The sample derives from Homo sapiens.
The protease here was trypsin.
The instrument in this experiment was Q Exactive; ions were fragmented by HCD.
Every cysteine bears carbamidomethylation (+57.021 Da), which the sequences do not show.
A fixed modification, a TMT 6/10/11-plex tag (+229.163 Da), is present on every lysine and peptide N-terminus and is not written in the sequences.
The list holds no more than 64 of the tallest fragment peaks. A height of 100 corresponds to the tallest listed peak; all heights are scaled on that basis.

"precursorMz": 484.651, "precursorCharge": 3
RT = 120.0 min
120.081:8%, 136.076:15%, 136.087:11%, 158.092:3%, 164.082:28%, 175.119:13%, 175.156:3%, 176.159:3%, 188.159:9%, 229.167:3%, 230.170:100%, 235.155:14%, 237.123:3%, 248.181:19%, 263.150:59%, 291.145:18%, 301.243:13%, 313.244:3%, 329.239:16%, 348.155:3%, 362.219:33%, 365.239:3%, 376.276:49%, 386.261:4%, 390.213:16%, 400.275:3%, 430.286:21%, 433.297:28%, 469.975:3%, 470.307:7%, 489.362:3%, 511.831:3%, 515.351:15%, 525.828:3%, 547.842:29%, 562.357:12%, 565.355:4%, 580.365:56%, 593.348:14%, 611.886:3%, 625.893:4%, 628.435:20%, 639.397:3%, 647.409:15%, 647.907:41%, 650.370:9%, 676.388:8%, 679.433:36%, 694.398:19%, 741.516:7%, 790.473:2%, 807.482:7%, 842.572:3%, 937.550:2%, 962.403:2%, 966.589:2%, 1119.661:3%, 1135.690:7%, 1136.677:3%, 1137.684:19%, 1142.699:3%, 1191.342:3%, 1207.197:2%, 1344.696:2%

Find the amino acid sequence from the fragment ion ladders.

The neutral mass calculated from the precursor m/z 484.651 and charge 3+ is 1450.931 Da.

b series from the N-terminal end, starting value H+ (1.007):
b1 329.239: +328.232 = V with the terminal +229.16
b2 430.286: +101.047 = T
b3 593.348: +163.062 = Y
b4 694.398: +101.050 = T
b5 807.482: +113.084 = L/I
From the last b ion up to MH+ less water: 626.45 = an unassigned stretch

Partial sequence: VTYTL[gap 626.45]. Any L could be I.

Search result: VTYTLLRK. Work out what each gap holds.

626.45 Da is LRK(+229.16), whose residues add up to 626.443.
Whole peptide: calculated 1450.928 Da, measured 1450.931.

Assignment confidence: 99%
Annotation: intact tag at 230.170; y_1 at 376.276; b_2 at 430.286; y_3-NH3 at 628.435; b_4 at 694.398; b_1 at 329.239; y_2-NH3 at 515.351; immonium Y at 136.076; b_3 at 593.348; a_1 at 301.243; y_7++ at 562.357; b_4-H2O at 676.388; b_5 at 807.482; y_4-NH3 at 741.516; a_3 at 565.355; y_6++ at 511.831; y_5-NH3 at 842.572